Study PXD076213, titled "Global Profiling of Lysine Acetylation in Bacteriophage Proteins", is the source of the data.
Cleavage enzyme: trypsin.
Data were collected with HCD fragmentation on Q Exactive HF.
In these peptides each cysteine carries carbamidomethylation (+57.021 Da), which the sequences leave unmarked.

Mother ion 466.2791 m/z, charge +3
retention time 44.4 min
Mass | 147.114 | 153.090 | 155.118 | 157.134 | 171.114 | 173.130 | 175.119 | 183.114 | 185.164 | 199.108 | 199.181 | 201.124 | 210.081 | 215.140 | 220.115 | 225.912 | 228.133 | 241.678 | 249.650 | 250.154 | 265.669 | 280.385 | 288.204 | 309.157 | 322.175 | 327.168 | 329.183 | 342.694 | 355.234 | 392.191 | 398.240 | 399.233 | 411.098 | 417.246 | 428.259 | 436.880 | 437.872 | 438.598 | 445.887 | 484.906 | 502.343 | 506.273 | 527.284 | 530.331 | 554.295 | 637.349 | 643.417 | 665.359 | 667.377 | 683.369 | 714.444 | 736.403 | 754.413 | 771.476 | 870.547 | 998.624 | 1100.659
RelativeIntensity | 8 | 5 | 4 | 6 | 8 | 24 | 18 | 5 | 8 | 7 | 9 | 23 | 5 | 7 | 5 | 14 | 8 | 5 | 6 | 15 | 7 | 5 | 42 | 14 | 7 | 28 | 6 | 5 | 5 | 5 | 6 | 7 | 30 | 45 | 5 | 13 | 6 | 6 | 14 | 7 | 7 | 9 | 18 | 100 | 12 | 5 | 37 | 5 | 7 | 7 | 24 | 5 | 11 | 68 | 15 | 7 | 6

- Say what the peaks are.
  171.11 is int(PT-CO), 173.13 is a2, 175.12 is y1, 183.11 is b2-H2O, 199.11 is int(PT), 201.12 is b2, 228.13 is int(QV), 265.67 is y4²⁺, 288.20 is y2, 309.16 is int(PTQ-H2O), 327.17 is int(PTQ), 329.18 is int(TQV), 355.23 is int(GAIL), 399.23 is y3-H2O, 417.25 is y3, 527.28 is b5, 530.33 is y4, 554.30 is int(PTQVGA), 643.42 is y5, 665.36 is b7-H2O, 683.37 is b7, 714.44 is y6, 736.40 is b8-H2O, 754.41 is b8, 771.48 is y7, 870.55 is y8

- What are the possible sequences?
  LSPTQVGAILELR [0.99]

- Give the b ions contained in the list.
  b2, b5, b7 and b8.

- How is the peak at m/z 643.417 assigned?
  The identity of the m/z 643.417 peak is y5: the last 5 residues (ILELR), charge 1+.